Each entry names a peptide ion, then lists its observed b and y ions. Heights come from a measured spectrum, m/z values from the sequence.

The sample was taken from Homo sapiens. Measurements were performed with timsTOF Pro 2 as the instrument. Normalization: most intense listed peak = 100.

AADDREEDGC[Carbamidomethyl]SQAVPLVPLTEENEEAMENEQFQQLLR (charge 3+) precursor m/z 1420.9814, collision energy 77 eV
1. mz 288.2030 abund 45 (y2)
2. mz 373.1354 abund 49 (b4)
3. mz 529.3456 abund 23 (y4)
4. mz 657.4042 abund 42 (y5)
5. mz 667.7493 abund 64 (b12^2)
6. mz 703.2679 abund 46 (b13^2)
7. mz 804.4727 abund 75 (y6)
8. mz 818.3934 abund 9 (y13^2)
9. mz 902.3486 abund 57 (b8)
10. mz 932.5312 abund 51 (y7)
11. mz 959.3701 abund 100 (b9)
12. mz 1004.4575 abund 27 (y16^2)
13. mz 1061.5739 abund 20 (y8)
14. mz 1119.4008 abund 56 (b10)
15. mz 1175.6167 abund 25 (y9)
16. mz 1206.4327 abund 41 (b11)
17. mz 1224.5710 abund 82 (y20^2)
18. mz 1304.6593 abund 72 (y10)
19. mz 1334.4913 abund 40 (b12)
20. mz 1379.1736 abund 41 (y23^2)
21. mz 1504.5969 abund 45 (b14)
22. mz 1506.7369 abund 48 (y12)
23. mz 1764.8221 abund 28 (y14)
24. mz 1813.8021 abund 29 (b17)

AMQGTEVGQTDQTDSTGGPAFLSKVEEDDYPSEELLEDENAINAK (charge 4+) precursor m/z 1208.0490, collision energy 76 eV
1. mz 332.1928 abund 55 (y3)
2. mz 445.2769 abund 58 (y4)
3. mz 489.2126 abund 52 (b5)
4. mz 516.3140 abund 100 (y5)
5. mz 558.7802 abund 75 (y10^2)
6. mz 615.3223 abund 93 (y11^2)
7. mz 618.2552 abund 47 (b6)
8. mz 630.3569 abund 91 (y6)
9. mz 679.8436 abund 84 (y12^2)
10. mz 717.3236 abund 73 (b7)
11. mz 759.3995 abund 37 (y7)
12. mz 836.4072 abund 97 (y15^2)
13. mz 874.4265 abund 53 (y8)
14. mz 902.4036 abund 70 (b9)
15. mz 1003.4514 abund 71 (b10)
16. mz 1003.4691 abund 54 (y9)
17. mz 1116.5531 abund 57 (y10)
18. mz 1118.4783 abund 61 (b11)
19. mz 1319.1061 abund 46 (y23^2)
20. mz 1347.5845 abund 48 (b13)
21. mz 1358.6798 abund 41 (y12)
22. mz 1383.1322 abund 43 (b27^2)
23. mz 1440.6456 abund 20 (b28^2)
24. mz 1561.7380 abund 31 (y28^2)
25. mz 1579.6908 abund 30 (b30^2)
26. mz 1640.7726 abund 41 (y30^2)
27. mz 1671.8071 abund 48 (y15)
28. mz 1736.2545 abund 32 (b33^2)
29. mz 1792.3259 abund 60 (y33^2)
30. mz 1949.8975 abund 34 (y17)
31. mz 1964.3926 abund 56 (y36^2)
32. mz 1978.3811 abund 50 (b37^2)

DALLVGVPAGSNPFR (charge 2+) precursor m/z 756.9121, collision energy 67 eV
1. mz 187.0713 abund 19 (b2)
2. mz 300.1554 abund 45 (b3)
3. mz 322.1874 abund 19 (y2)
4. mz 413.2395 abund 23 (b4)
5. mz 419.2401 abund 14 (y3)
6. mz 512.3079 abund 17 (b5)
7. mz 533.2831 abund 17 (y4)
8. mz 569.3293 abund 7 (b6)
9. mz 620.3151 abund 12 (y5)
10. mz 668.3978 abund 2 (b7)
11. mz 677.3365 abund 11 (y6)
12. mz 748.3737 abund 10 (y7)
13. mz 845.4265 abund 100 (y8)
14. mz 944.4948 abund 14 (y9)
15. mz 1001.5163 abund 29 (y10)
16. mz 1100.5847 abund 17 (y11)
17. mz 1191.6368 abund 2 (b13)
18. mz 1213.6688 abund 6 (y12)

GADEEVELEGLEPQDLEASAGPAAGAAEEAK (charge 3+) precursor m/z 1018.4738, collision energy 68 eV
1. mz 373.1354 abund 35 (b4)
2. mz 457.7325 abund 87 (y10^2)
3. mz 486.2433 abund 90 (y11^2)
4. mz 502.1780 abund 95 (b5)
5. mz 547.2722 abund 43 (y5)
6. mz 565.2778 abund 9 (y13^2)
7. mz 601.2464 abund 70 (b6)
8. mz 675.3308 abund 46 (y7)
9. mz 730.2890 abund 39 (b7)
10. mz 746.3679 abund 64 (y8)
11. mz 817.4050 abund 32 (y9)
12. mz 843.3730 abund 33 (b8)
13. mz 891.9288 abund 81 (y19^2)
14. mz 914.4578 abund 60 (y10)
15. mz 971.4792 abund 100 (y11)
16. mz 972.4156 abund 68 (b9)
17. mz 1029.4371 abund 58 (b10)
18. mz 1041.5029 abund 74 (y22^2)
19. mz 1042.5164 abund 55 (y12)
20. mz 1129.5483 abund 37 (y13)
21. mz 1200.5854 abund 31 (y14)
22. mz 1271.5637 abund 22 (b12)
23. mz 1276.6217 abund 82 (y26^2)
24. mz 1329.6281 abund 25 (y15)
25. mz 1853.8287 abund 24 (b17)

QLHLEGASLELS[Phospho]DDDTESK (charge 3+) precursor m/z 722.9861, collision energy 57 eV
1. mz 234.1448 abund 27 (y2)
2. mz 242.1499 abund 21 (b2)
3. mz 290.1347 abund 23 (y5^2)
4. mz 311.1714 abund 22 (b5^2)
5. mz 363.1874 abund 100 (y3)
6. mz 375.2007 abund 17 (b7^2)
7. mz 379.2088 abund 44 (b3)
8. mz 464.2351 abund 38 (y4)
9. mz 475.2587 abund 21 (b9^2)
10. mz 492.2929 abund 55 (b4)
11. mz 545.2028 abund 19 (y9^2)
12. mz 579.2620 abund 18 (y5)
13. mz 621.3355 abund 19 (b5)
14. mz 678.3569 abund 30 (b6)
15. mz 694.2890 abund 15 (y6)
16. mz 749.3940 abund 21 (b7)
17. mz 809.3159 abund 31 (y7)
18. mz 836.4261 abund 41 (b8)
19. mz 949.5101 abund 42 (b9)
20. mz 976.3143 abund 23 (y8)
21. mz 1078.5527 abund 25 (b10)
22. mz 1089.3983 abund 13 (y9)
23. mz 1218.4409 abund 14 (y10)

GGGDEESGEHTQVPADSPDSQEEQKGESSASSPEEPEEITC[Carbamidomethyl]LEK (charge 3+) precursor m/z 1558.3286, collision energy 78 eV
1. mz 389.2395 abund 53 (y3)
2. mz 549.2701 abund 62 (y4)
3. mz 632.2158 abund 75 (b7)
4. mz 650.3178 abund 61 (y5)
5. mz 763.4019 abund 43 (y6)
6. mz 955.3388 abund 75 (b10)
7. mz 1056.3865 abund 35 (b11)
8. mz 1118.5398 abund 55 (y9)
9. mz 1184.4451 abund 48 (b12)
10. mz 1247.5824 abund 58 (y10)
11. mz 1283.5134 abund 45 (b13)
12. mz 1297.0765 abund 48 (y23^2)
13. mz 1298.0393 abund 25 (b25^2)
14. mz 1326.5500 abund 66 (b26^2)
15. mz 1510.6616 abund 100 (y27^2)
16. mz 1554.1777 abund 49 (y28^2)
17. mz 1560.7098 abund 53 (y13)
18. mz 1566.6302 abund 83 (b16)
19. mz 1695.7361 abund 37 (y31^2)
20. mz 1713.7017 abund 67 (b34^2)
21. mz 1805.8109 abund 53 (y16)
22. mz 1865.7421 abund 10 (b19)

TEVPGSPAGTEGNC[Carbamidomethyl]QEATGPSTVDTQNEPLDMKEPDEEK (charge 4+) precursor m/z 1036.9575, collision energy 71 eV
1. mz 203.1026 abund 42 (y3^2)
2. mz 231.0975 abund 100 (b2)
3. mz 330.1660 abund 39 (b3)
4. mz 405.1980 abund 40 (y3)
5. mz 484.2402 abund 48 (b5)
6. mz 503.2315 abund 51 (y8^2)
7. mz 520.2249 abund 50 (y4)
8. mz 571.2722 abund 29 (b6)
9. mz 617.2777 abund 64 (y5)
10. mz 617.2870 abund 45 (y10^2)
11. mz 746.3203 abund 35 (y6)
12. mz 787.3561 abund 66 (y13^2)
13. mz 796.3835 abund 36 (b9)
14. mz 851.3854 abund 59 (y14^2)
15. mz 874.4153 abund 37 (y7)
16. mz 1005.4557 abund 64 (y8)
17. mz 1120.4827 abund 9 (y9)
18. mz 1151.5232 abund 31 (y20^2)
19. mz 1180.0339 abund 58 (y21^2)
20. mz 1230.5577 abund 38 (y22^2)
21. mz 1266.0763 abund 51 (y23^2)
22. mz 1485.6274 abund 9 (b15)
23. mz 1802.8113 abund 45 (y15)
24. mz 1843.7762 abund 8 (b19)
25. mz 1917.8383 abund 21 (y16)

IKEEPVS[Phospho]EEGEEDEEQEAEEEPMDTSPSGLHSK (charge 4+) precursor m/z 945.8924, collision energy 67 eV
1. mz 234.1448 abund 82 (y2)
2. mz 242.1863 abund 36 (b2)
3. mz 363.2007 abund 62 (y7^2)
4. mz 371.2037 abund 45 (y3)
5. mz 371.2289 abund 33 (b3)
6. mz 406.7167 abund 39 (y8^2)
7. mz 484.2878 abund 26 (y4)
8. mz 500.2715 abund 60 (b4)
9. mz 541.3093 abund 31 (y5)
10. mz 580.2742 abund 39 (y11^2)
11. mz 597.3243 abund 19 (b5)
12. mz 628.3413 abund 32 (y6)
13. mz 628.8006 abund 56 (y12^2)
14. mz 654.2737 abund 37 (b11^2)
15. mz 693.3219 abund 40 (y13^2)
16. mz 696.3926 abund 39 (b6)
17. mz 725.3940 abund 100 (y7)
18. mz 757.8432 abund 19 (y14^2)
19. mz 776.3085 abund 34 (b13^2)
20. mz 812.4261 abund 39 (y8)
21. mz 822.3645 abund 31 (y15^2)
22. mz 840.8298 abund 35 (b14^2)
23. mz 857.8831 abund 33 (y16^2)
24. mz 905.3511 abund 32 (b15^2)
25. mz 913.4738 abund 33 (y9)
26. mz 922.4044 abund 40 (y17^2)
27. mz 969.3804 abund 29 (b16^2)
28. mz 986.4337 abund 41 (y18^2)
29. mz 1028.5007 abund 18 (y10)
30. mz 1033.9017 abund 52 (b17^2)
31. mz 1050.9550 abund 6 (y19^2)
32. mz 1121.4762 abund 5 (b9)
33. mz 1133.9415 abund 25 (b19^2)
34. mz 1159.5413 abund 20 (y11)
35. mz 1172.9897 abund 39 (y21^2)
36. mz 1178.4977 abund 29 (b10)
37. mz 1256.5940 abund 35 (y12)
38. mz 1307.5403 abund 22 (b11)
39. mz 1330.5431 abund 45 (y24^2)
40. mz 1385.6366 abund 5 (y13)
41. mz 1395.0643 abund 41 (y25^2)
42. mz 1436.5829 abund 5 (b12)
43. mz 1514.6792 abund 13 (y14)
44. mz 1551.6099 abund 29 (b13)
45. mz 1643.7218 abund 13 (y15)
46. mz 1680.6523 abund 5 (b14)
47. mz 1714.7589 abund 26 (y16)
48. mz 1809.6949 abund 12 (b15)
49. mz 1937.7535 abund 29 (b16)

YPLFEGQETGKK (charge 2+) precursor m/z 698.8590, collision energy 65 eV
1. mz 261.1234 abund 38 (b2)
2. mz 275.2078 abund 31 (y2)
3. mz 332.2292 abund 26 (y3)
4. mz 374.2074 abund 38 (b3)
5. mz 433.2769 abund 44 (y4)
6. mz 521.2758 abund 25 (b4)
7. mz 562.3195 abund 5 (y5)
8. mz 650.3184 abund 21 (b5)
9. mz 707.3399 abund 8 (b6)
10. mz 747.3995 abund 39 (y7)
11. mz 876.4421 abund 100 (y8)
12. mz 1023.5106 abund 69 (y9)
13. mz 1122.5103 abund 15 (b10)
14. mz 1136.5946 abund 14 (y10)
15. mz 1233.6473 abund 18 (y11)

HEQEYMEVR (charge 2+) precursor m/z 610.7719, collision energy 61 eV
1. mz 175.1190 abund 27 (y1)
2. mz 267.1088 abund 54 (b2)
3. mz 274.1874 abund 52 (y2)
4. mz 395.1674 abund 7 (b3)
5. mz 403.2299 abund 17 (y3)
6. mz 524.2100 abund 21 (b4)
7. mz 534.2704 abund 31 (y4)
8. mz 687.2733 abund 20 (b5)
9. mz 697.3338 abund 49 (y5)
10. mz 818.3138 abund 8 (b6)
11. mz 826.3763 abund 42 (y6)
12. mz 947.3564 abund 6 (b7)
13. mz 954.4349 abund 100 (y7)
14. mz 1046.4248 abund 2 (b8)
15. mz 1083.4775 abund 85 (y8)

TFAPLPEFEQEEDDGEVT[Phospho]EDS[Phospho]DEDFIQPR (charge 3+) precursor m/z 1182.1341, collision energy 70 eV
1. mz 249.1234 abund 34 (b2)
2. mz 272.1717 abund 52 (y2)
3. mz 320.1605 abund 30 (b3)
4. mz 400.2303 abund 100 (y3)
5. mz 417.2133 abund 48 (b4)
6. mz 513.3143 abund 27 (y4)
7. mz 530.2973 abund 43 (b5)
8. mz 627.3501 abund 15 (b6)
9. mz 660.3828 abund 53 (y5)
10. mz 756.3926 abund 42 (b7)
11. mz 775.4097 abund 46 (y6)
12. mz 855.8184 abund 46 (y13^2)
13. mz 903.4611 abund 20 (b8)
14. mz 904.4523 abund 28 (y7)
15. mz 1019.4792 abund 34 (y8)
16. mz 1032.5037 abund 32 (b9)
17. mz 1063.8774 abund 34 (y17^2)
18. mz 1128.3987 abund 17 (y18^2)
19. mz 1160.5623 abund 36 (b10)
20. mz 1186.4777 abund 46 (y9)
21. mz 1256.9492 abund 24 (y20^2)
22. mz 1301.5045 abund 32 (y10)
23. mz 1395.0048 abund 37 (y22^2)
24. mz 1418.6475 abund 23 (b12)
25. mz 1459.5261 abund 41 (y23^2)
26. mz 1508.0525 abund 26 (y24^2)
27. mz 1533.6744 abund 21 (b13)
28. mz 1611.5612 abund 48 (y12)
29. mz 1834.7654 abund 18 (b16)
30. mz 1933.8337 abund 18 (b17)

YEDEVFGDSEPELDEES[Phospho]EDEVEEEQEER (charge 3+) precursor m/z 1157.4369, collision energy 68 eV
1. mz 304.1616 abund 64 (y2)
2. mz 433.2041 abund 61 (y3)
3. mz 474.6989 abund 52 (y7^2)
4. mz 537.1827 abund 66 (b4)
5. mz 561.2627 abund 51 (y4)
6. mz 636.2512 abund 100 (b5)
7. mz 690.3053 abund 38 (y5)
8. mz 783.3196 abund 60 (b6)
9. mz 819.3479 abund 62 (y6)
10. mz 840.3410 abund 39 (b7)
11. mz 948.3905 abund 63 (y7)
12. mz 955.3680 abund 59 (b8)
13. mz 1047.4589 abund 54 (y8)
14. mz 1150.4341 abund 56 (y18^2)
15. mz 1171.4426 abund 9 (b10)
16. mz 1176.5015 abund 63 (y9)
17. mz 1214.9554 abund 22 (y19^2)
18. mz 1291.5284 abund 52 (y10)
19. mz 1397.5380 abund 78 (b12)
20. mz 1418.0298 abund 38 (y23^2)
21. mz 1420.5710 abund 21 (y11)
22. mz 1510.6221 abund 47 (b13)
23. mz 1625.6489 abund 24 (b14)

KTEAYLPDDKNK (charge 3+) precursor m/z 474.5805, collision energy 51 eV
1. mz 230.1499 abund 100 (b2)
2. mz 261.1557 abund 45 (y2)
3. mz 297.1501 abund 67 (b5^2)
4. mz 358.6823 abund 21 (y6^2)
5. mz 359.1925 abund 61 (b3)
6. mz 389.2507 abund 44 (y3)
7. mz 430.2296 abund 48 (b4)
8. mz 504.2776 abund 68 (y4)
9. mz 619.3046 abund 43 (y5)
10. mz 716.3574 abund 17 (y6)
11. mz 829.4414 abund 49 (y7)